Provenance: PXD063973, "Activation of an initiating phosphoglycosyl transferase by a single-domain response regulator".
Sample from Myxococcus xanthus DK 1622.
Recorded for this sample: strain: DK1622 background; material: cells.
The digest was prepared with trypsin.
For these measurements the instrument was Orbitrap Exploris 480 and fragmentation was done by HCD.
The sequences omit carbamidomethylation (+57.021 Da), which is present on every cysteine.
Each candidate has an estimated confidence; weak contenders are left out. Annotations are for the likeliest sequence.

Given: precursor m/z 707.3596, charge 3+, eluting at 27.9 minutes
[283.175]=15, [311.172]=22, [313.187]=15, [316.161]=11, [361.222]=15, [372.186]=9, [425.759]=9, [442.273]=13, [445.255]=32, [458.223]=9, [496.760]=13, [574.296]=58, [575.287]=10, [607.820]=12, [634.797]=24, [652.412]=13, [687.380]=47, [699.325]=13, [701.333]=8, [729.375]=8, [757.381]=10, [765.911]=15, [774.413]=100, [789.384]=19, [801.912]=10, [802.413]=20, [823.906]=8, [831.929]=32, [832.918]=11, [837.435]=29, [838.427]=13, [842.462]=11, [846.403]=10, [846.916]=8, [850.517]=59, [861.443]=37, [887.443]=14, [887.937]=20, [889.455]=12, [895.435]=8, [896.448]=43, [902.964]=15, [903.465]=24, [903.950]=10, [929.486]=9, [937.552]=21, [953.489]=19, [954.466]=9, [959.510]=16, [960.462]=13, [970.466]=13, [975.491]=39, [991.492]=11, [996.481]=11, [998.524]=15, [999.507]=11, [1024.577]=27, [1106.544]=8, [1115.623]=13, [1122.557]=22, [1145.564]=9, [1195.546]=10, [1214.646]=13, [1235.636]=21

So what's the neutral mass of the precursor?
(m/z − 1.00728) × 3 = 2119.057 Da.

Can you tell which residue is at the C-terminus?
Arginine, symbol R.

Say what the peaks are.
774.413 is y7; 574.296 is y5; 687.380 is y6; 896.448 is y16(2+); 975.491 is y9; 861.443 is y8; 831.929 is y15(2+); 445.255 is y4; 1122.557 is y10; 311.172 is b4-18; 1235.636 is y11; 887.937 is y16-17(2+); 998.524 is b10; 313.187 is int(PSK); 765.911 is y14-17(2+); 887.443 is y16-18(2+); 838.427 is b16(2+); 757.381 is y7-17; 458.223 is b5

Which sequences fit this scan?
  GASLEDPSKLFNSSLEGNVR (0.99)
Further peaks fit a co-eluting peptide: LAGFSSPTPLPVAR, 2+, precursor 706.90. Ions: 652.412 is y6; 850.517 is y8; 937.552 is y9; 1024.577 is y10